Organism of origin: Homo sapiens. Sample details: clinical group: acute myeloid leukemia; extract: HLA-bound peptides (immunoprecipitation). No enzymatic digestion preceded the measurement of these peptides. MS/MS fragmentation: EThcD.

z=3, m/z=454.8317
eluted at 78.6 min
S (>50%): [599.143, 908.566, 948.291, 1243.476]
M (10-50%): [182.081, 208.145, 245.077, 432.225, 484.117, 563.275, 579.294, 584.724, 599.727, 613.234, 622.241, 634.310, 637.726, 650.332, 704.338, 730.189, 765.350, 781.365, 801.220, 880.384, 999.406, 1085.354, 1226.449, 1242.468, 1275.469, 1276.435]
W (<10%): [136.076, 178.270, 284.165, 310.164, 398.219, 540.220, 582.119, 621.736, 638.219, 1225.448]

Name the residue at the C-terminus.
Tyrosine, i.e. Y.

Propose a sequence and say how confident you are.
CDECDM[+15.9949]AFHIY
How sure: 99%

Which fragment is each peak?
136.076 (immonium Y), 182.081 (y(1)), 245.077 (internal DE), 398.219 (internal FHI), 432.225 (y(3)), 563.275 (z(4)), 579.294 (y(4)), 599.727 (c(10)^2+), 622.241 (z(10)^2+), 634.310 (z(5)), 650.332 (y(5)), 730.189 (c(6)), 801.220 (c(7)), 948.291 (c(8)), 1085.354 (c(9)), 1243.476 (z(10))

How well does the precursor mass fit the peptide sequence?
That is an error of +0.5 ppm, since the calculated m/z is 454.8315.

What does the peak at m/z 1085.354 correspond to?
Ion: c(9). m/z: 1085.354. Corresponds to the first 9 residues (CDECDMAFH), charge 1+.

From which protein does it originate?
E3 ubiquitin-protein ligase UHRF1 (UHRF1, Q96T88), residues 333 to 343.